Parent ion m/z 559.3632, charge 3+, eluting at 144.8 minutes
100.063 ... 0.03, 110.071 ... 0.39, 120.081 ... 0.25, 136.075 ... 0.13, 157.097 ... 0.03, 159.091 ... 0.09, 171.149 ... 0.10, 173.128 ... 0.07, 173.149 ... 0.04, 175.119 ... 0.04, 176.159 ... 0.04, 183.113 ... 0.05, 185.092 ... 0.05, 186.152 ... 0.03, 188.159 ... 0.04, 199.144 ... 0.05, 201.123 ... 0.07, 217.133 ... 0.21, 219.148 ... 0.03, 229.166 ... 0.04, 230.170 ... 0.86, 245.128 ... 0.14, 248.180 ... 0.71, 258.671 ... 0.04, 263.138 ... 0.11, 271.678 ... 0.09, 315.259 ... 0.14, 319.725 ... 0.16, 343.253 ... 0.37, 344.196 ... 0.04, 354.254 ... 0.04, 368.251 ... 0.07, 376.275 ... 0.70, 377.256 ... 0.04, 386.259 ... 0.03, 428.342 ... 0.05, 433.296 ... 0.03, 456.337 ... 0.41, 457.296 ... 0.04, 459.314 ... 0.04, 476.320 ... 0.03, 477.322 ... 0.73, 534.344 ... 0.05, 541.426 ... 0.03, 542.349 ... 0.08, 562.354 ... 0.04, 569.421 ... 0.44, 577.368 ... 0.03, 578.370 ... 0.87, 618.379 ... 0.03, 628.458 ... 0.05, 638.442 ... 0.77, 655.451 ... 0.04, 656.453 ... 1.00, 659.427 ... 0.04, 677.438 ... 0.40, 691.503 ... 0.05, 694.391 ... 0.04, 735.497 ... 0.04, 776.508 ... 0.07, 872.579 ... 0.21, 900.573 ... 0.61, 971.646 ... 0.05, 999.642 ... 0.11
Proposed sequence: [+229.1629]-IILSPFVVTTK[+229.1629], 99%
Modifications: a TMT 6/10/11-plex tag on the N-terminus and a TMT 6/10/11-plex tag on K11
Calculated mass: 1675.0690 Da
Error: -0.7 ppm
Protein: SH3 domain-binding protein 4 (Sh3bp4, Q921I6)
Location: 633-643
Residues whose order the peaks leave open: P5-F6
Fragment matches: 120.08 immonium F; 157.10 internal-SP-CO; 171.15 internal-VV-CO; 173.13 internal-LS-CO; 183.11 internal-LS-H2O; 185.09 internal-SP; 199.14 internal-VV; 201.12 internal-LS; 217.13 internal-PF-CO; 230.17 tag ion; 245.13 internal-PF; 315.26 a_1; 343.25 b_1; 344.20 internal-PFV; 376.28 y_1; 428.34 a_2; 456.34 b_2; 459.31 y_2-H2O; 477.32 y_2; 541.43 a_3; 569.42 b_3; 578.37 y_3; 628.46 a_4; 638.44 b_4-H2O; 656.45 b_4; 659.43 y_4-H2O; 677.44 y_4; 735.50 b_5-H2O; 776.51 y_5; 872.58 a_6; 900.57 b_6; 971.65 a_7; 999.64 b_7

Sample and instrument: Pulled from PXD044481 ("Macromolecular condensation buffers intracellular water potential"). Taxon: Mus musculus. Conditions of this sample: material: primary lung fibroblasts; tmt channels: control, hypoosmotic, hyperosmotic, low temperature, high temperature (duplicates) mixed in one run. Enzymatic digestion was performed using trypsin. For these measurements the instrument was Q Exactive and fragmentation was done by HCD.